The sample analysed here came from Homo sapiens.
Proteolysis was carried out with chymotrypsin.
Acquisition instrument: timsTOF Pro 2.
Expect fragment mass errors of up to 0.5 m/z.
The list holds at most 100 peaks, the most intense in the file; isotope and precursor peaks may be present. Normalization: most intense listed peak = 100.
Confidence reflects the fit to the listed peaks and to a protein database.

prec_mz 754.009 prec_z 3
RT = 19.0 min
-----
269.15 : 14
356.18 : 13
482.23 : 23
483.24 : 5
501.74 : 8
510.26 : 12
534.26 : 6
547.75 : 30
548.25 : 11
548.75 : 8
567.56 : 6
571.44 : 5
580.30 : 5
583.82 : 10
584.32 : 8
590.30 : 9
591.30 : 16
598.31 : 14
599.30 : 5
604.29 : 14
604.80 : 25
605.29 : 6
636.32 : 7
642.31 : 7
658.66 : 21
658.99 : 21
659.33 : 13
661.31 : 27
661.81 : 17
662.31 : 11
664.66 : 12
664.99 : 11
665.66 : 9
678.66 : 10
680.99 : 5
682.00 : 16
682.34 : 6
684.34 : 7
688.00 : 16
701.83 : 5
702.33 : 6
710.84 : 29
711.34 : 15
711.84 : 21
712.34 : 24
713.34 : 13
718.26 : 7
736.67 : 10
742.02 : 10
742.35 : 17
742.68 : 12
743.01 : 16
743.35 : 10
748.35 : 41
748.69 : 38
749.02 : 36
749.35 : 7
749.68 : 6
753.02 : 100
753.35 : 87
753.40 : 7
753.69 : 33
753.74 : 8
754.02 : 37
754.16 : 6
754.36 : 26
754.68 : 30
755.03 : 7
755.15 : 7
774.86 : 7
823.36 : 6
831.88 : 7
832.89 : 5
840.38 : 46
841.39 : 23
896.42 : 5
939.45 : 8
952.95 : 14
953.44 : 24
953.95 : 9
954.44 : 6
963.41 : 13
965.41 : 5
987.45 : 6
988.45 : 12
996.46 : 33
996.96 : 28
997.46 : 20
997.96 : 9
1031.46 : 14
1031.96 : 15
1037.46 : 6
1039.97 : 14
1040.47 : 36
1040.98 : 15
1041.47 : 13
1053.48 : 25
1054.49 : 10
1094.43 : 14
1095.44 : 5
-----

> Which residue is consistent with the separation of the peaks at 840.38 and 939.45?
Taking the difference yields 99.07, in agreement with valine (V), residue mass 99.07.

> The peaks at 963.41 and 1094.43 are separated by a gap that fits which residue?
The peaks are 131.02 apart, matching methionine (M) with residue mass 131.04.

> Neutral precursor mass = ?
The expression (m/z − 1.00728) × 3 evaluates to 2259.005 Da.

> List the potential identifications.
SM[Oxidation]KEVDEQMLNVQNKNSSY
P(correct): 99%

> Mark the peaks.
269.15 y2, 356.18 y3, 598.31 y5, 712.34 y6, 840.38 y7, 939.45 y8, 1053.48 y9, 583.82 y10^2, 591.30 b5, 963.41 b8, 482.23 b8^2, 1094.43 b9, 547.75 b9^2, 604.29 b10^2, 661.31 b11^2, 710.84 b12^2, 774.86 b13^2, 831.88 b14^2, 953.44 b16^2, 996.46 b17^2, 1040.47 b18^2, 580.30 y5-H2O, 748.35 p-H2O^3, 599.30 y5+i, 841.39 y7+i, 1054.49 y9+i, 1095.44 b9+i

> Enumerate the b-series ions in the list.
b5, b8, b9, b10, b11, b12, b13, b14, b16, b17 and b18.

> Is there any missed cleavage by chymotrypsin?
1 missed: after L10.

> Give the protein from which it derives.
Tubulin beta-4B chain (TUBB4B, P68371), residues 322 to 340 (other genes whose proteins hold it: 3).